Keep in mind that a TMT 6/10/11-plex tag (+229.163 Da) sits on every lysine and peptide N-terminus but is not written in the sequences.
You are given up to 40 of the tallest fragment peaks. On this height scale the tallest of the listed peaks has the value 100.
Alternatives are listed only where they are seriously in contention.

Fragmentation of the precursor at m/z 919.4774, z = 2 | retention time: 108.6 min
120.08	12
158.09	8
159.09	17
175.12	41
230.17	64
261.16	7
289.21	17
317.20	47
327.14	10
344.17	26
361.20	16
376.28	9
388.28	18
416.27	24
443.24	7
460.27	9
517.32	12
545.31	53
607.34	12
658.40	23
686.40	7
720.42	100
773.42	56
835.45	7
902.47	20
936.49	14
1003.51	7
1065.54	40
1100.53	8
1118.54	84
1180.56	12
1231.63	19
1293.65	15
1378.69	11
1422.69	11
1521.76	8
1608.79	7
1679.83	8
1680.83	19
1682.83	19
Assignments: [(120.08, "Imm-F"), (158.09, "y1-NH3+"), (159.09, "Imm-W"), (175.12, "y1+"), (230.17, "whole tag"), (261.16, "internal IF"), (289.21, "a1+"), (317.20, "b1+"), (344.17, "y2-NH3+"), (361.20, "y2+"), (388.28, "a2+"), (416.27, "b2+"), (443.24, "y3-NH3+"), (460.27, "y3+"), (517.32, "a3+"), (545.31, "b3+"), (607.34, "y4+"), (658.40, "b4+"), (720.42, "y5+"), (773.42, "b5+"), (835.45, "y6+"), (902.47, "b6+"), (936.49, "y7+"), (1003.51, "b7+"), (1065.54, "y8+"), (1100.53, "b8-H2O+"), (1118.54, "b8+"), (1180.56, "y9+"), (1231.63, "b9+"), (1293.65, "y10+"), (1378.69, "b10+"), (1422.69, "y11+"), (1521.76, "y12+")]
Call: SVELDETDIFVWR (confidence 99%)
PTMs: only the fixed ones; Chemical formula: C81[13C]4H129N18[15N]O26; Theoretical neutral mass: 1836.9461 Da; Precursor mass error: -3.2 ppm; Explained intensity: 91%; Cleavages seen: 12 of 12; Protein match: Protein jagunal (jagn, Q7K1V5); Species: Drosophila melanogaster; Neutral mass: 1836.940 Da

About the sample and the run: The sample was sourced from Drosophila melanogaster. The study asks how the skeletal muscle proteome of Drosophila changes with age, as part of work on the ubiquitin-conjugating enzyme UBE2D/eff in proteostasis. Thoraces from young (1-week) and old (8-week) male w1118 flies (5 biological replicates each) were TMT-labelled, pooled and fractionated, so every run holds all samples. enzyme=trypsin. Measured on Orbitrap Fusion (HCD).